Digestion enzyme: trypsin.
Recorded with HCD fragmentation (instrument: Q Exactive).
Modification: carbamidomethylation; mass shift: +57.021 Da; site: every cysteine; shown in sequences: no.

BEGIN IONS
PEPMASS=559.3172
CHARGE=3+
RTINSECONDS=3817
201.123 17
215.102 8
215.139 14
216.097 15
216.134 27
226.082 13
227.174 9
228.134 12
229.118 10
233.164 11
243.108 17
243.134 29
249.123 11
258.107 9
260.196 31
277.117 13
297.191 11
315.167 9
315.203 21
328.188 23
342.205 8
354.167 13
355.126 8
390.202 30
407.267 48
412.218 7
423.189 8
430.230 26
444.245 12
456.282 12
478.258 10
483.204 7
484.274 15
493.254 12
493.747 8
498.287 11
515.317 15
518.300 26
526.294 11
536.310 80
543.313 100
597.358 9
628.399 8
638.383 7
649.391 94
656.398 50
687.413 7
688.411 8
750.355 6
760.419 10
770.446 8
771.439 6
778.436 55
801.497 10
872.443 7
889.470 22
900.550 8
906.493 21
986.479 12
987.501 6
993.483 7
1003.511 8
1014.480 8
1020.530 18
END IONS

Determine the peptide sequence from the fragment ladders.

For the precursor at m/z 559.3172 in charge state 3+, the neutral mass is 1674.930 Da.

y-ion series, C-terminus onward, starting at 19.018 (water plus a proton):
y2 260.196: +241.178 = possibly K + L/I
y3 407.267: +147.071 = F
y4 536.310: +129.043 = E
y5 649.391: +113.081 = L/I
y6 778.436: +129.045 = E
y7 906.493: +128.057 = Q
y8 1020.530: +114.037 = N
From the final y ion to the full peptide (MH+): 655.41 = a gap of unknown composition

b series from the N-terminal end, starting value H+ (1.007):
b2 216.134: +215.127 = possibly K + S
b3 315.203: +99.069 = V
b4 430.230: +115.027 = D
b5 543.313: +113.083 = L/I
b6 656.398: +113.085 = L/I
b7 770.446: +114.048 = N

That gives [215.127]VDLLNQELEF[241.178]; these steps do not settle the rest. Mass does not tell L from I, so L stands for either.

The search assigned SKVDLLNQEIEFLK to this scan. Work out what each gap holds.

- SK: calculated 215.127, observed 215.127
- LK: calculated 241.179, observed 241.178
The peptide's calculated mass is 1674.919 Da.

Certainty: almost certain
Annotation:
* 543.313 = b5
* 649.391 = y5
* 536.310 = y4
* 778.436 = y6
* 656.398 = b6
* 407.267 = y3
* 260.196 = y2
* 390.202 = int(IEF)
* 243.134 = int(EI)
* 216.134 = b2
* 430.230 = b4
* 518.300 = y4-H2O
* 328.188 = int(VDL)
* 889.470 = y7-NH3
* 906.493 = y7
* 315.203 = b3
* 1020.530 = y8
* 243.108 = int(NQ)
* 201.123 = int(DL-CO)
* 515.317 = a5
* 215.139 = int(EI-CO)
* 277.117 = int(EF)
* 456.282 = int(KVDL)
* 228.134 = int(LN)
* 297.191 = b3-H2O
* 249.123 = int(EF-CO)
* 526.294 = b5-NH3
* 229.118 = int(DL)
* 760.419 = y6-H2O
* 227.174 = int(LL)
* 258.107 = int(QE)
* 770.446 = b7
* 628.399 = a6
* 215.102 = int(VD)
* 342.205 = int(DLL)
* 1003.511 = y8-NH3
* 412.218 = b4-H2O
* 638.383 = b6-H2O